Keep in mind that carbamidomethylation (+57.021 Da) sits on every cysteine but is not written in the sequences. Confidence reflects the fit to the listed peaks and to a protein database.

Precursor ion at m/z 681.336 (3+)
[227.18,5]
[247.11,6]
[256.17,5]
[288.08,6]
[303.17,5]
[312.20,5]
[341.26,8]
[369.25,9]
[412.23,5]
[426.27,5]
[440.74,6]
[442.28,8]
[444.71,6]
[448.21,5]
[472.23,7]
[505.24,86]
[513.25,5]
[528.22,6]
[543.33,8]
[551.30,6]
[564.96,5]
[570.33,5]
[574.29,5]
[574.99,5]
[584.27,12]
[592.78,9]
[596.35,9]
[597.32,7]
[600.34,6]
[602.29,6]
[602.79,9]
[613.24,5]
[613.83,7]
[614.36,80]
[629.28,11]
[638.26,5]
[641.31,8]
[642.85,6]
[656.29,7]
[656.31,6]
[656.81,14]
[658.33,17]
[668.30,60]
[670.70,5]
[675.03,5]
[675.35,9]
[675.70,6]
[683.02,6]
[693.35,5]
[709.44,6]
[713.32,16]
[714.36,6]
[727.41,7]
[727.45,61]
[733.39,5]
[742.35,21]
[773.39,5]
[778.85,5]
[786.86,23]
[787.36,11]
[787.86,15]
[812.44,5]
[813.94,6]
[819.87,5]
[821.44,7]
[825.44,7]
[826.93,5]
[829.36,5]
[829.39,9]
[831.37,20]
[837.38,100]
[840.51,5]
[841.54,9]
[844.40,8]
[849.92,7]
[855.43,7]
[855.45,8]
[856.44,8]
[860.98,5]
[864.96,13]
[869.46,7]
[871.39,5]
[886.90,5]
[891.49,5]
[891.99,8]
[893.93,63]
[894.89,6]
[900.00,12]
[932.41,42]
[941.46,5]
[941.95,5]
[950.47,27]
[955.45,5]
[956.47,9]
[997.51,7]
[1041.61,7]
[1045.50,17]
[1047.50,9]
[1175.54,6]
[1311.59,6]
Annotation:
ion	m/z
y_5	505.24
y_6	668.30
y_7	831.37
y_8	932.41
y_9	1045.50
y_11	1311.59
y_11 2+	656.31
y_12 2+	713.32
y_13 2+	786.86
y_14 2+	837.38
y_15 2+	893.93
y_16 2+	950.47
b_3	256.17
b_4	369.25
b_9	997.51
y_16-H2O 2+	941.46
y_16-NH3 2+	941.95
b_11-H2O 2+	597.32
a_4	341.26
internal-FNHE	528.22
Proposed peptides:
* AALLTFNHEITYYGDGTR	90%
* AALLTFNHELTYYGDGTR	10%
The sequence fits with Ile and with Leu.
Modifications: none
Elemental formula: C92H136N24O29
Share of listed intensity explained: 42%
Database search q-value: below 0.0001

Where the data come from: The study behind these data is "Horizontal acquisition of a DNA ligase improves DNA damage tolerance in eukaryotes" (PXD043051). Sample origin: Adineta vaga. Recorded for this sample: material: whole animal soluble protein extract. Enzyme used for proteolysis: trypsin. Mass spectrometer used: timsTOF Pro.